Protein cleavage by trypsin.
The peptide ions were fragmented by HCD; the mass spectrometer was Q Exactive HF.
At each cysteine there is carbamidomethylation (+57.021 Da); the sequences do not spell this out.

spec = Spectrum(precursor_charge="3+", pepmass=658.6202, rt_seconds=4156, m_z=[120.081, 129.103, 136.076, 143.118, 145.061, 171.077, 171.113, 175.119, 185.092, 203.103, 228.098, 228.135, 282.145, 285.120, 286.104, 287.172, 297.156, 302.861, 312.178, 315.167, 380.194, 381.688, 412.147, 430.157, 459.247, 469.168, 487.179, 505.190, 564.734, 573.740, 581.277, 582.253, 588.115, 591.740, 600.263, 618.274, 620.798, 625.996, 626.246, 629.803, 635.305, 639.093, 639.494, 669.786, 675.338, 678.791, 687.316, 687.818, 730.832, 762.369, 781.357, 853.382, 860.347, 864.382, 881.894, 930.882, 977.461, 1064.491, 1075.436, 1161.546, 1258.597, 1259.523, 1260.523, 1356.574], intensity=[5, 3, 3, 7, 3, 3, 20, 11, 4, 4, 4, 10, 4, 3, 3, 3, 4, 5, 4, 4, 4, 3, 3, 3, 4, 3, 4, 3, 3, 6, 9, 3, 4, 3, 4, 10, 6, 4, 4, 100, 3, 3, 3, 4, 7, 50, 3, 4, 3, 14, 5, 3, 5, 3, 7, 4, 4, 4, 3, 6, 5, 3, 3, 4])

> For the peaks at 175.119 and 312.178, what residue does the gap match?
Difference 137.059, in line with histidine (H) (residue mass 137.059).

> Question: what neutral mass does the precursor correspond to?
1972.839 Da, which is the difference m/z − 1.00728 multiplied by 3.

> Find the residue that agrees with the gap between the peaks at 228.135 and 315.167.
Between the peaks lies a gap of 87.032, matching serine (S), for which the residue mass is 87.032.

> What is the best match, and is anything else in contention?
LGGSTSDPPSSQSFS[Phospho]FHR
Estimated confidence: confident, 98%

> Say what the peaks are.
175.12,y1
312.18,y2
459.25,y3
626.25,y4
860.35,y6
1075.44,y8
1259.52,y10
1356.57,y11
678.79,y11^2
930.88,y17^2
171.11,b2
228.14,b3
315.17,b4
618.27,b7
675.34,y5-H3PO4
762.37,y6-H3PO4
381.69,y6-H3PO4^2
977.46,y8-H3PO4
1064.49,y9-H3PO4
1161.55,y10-H3PO4
581.28,y10-H3PO4^2
1258.60,y11-H3PO4
629.80,y11-H3PO4^2
669.79,y11-H2O^2
687.32,y12-H3PO4^2
730.83,y13-H3PO4^2
781.36,y14-H3PO4^2
853.38,y16-H3PO4^2
881.89,y17-H3PO4^2
297.16,b4-H2O
600.26,b7-H2O
143.12,a2
287.17,a4
145.06,internal GS
185.09,internal PS
282.15,internal PPS
120.08,immonium F
687.82,y12-H3PO4^2 13C
1260.52,y10 13C

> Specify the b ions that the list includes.
b2, b3, b4 and b7.

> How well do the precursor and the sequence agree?
The calculated m/z is 658.6178, so the error is +3.6 ppm.

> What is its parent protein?
Beta-1-syntrophin (SNTB1, Q13884), residues 222 to 239.